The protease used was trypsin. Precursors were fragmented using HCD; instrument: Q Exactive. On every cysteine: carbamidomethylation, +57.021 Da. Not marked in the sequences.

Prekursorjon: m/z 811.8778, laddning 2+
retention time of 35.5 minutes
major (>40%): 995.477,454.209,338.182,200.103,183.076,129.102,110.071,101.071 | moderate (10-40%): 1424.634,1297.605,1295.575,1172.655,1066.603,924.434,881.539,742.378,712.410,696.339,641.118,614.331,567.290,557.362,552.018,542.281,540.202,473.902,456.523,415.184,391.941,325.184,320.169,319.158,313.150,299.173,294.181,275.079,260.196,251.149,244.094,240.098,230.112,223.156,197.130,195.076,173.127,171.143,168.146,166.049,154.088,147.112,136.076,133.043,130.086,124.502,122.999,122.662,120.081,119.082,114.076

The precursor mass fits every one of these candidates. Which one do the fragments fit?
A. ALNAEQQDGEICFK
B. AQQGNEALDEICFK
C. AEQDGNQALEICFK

B fits best. Matched fragment ions of the b and y series: 6 for A, 9 for B and 5 for C.

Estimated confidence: secure, 99%
Fragment matches:
  200.103 b2
  454.209 y3
  183.076 b2-NH3
  101.071 imm Q
  995.477 y8
  129.102 y1-H2O
  924.434 y7
  147.112 y1
  294.181 y2
  133.043 imm C(cam)
  1295.575 y11
  696.339 y5
  567.290 y4
  120.081 imm F
  130.086 y1-NH3